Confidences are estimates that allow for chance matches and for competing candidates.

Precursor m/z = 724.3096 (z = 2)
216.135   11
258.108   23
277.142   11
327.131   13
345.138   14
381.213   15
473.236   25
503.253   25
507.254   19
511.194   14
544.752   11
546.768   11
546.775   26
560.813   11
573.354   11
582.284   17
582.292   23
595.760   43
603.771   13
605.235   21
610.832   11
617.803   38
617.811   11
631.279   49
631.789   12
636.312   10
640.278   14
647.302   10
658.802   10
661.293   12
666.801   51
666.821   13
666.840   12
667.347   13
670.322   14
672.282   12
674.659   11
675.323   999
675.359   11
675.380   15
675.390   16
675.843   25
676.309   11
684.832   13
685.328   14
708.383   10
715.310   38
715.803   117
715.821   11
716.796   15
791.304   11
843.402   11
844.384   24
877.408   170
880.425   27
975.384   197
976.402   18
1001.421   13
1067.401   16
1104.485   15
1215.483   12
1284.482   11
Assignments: 381.213 [y3 +FSK] | 605.235 [y5 +GS[Phospho]] | 791.304 [y7 +GE] | 975.384 [y9 +PS] | 595.760 [y11++ +SK] | 631.279 [y12++ +A] | 666.801 [y13++ +A] | 258.108 [b3 +DAA] | 345.138 [b4 +S] | 473.236 [b5 +K] | 1067.401 [b11] | 216.135 [y2-H2O] | 507.254 [y5-H3PO4] | 877.408 [y9-H3PO4] | 503.253 [y10-H3PO4++] | 546.768 [y11-H3PO4++] | 582.284 [y12-H3PO4++] | 617.803 [y13-H3PO4++] | 327.131 [b4-H2O] | 1284.482 [b13-NH3] | 675.323 [parent-H3PO4++] | 715.310 [parent-H2O++] | 715.803 [parent-NH3++]
Call: DAASKPSGEGS[Phospho]FSK (confidence 0.75) / DAASKPSGEGSFS[Phospho]K (confidence 0.20)
Protein match: Insulin receptor substrate 4 (IRS4, O14654); Position in protein: 853-866; Taxon: Homo sapiens; Measured neutral mass: 1446.605 Da

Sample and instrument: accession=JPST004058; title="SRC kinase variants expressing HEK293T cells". The sample was obtained from Homo sapiens. Sample conditions: strain: HEK293T; material: cell lysate; extract: TiO2 phosphopeptide enrichment. enzyme=trypsin.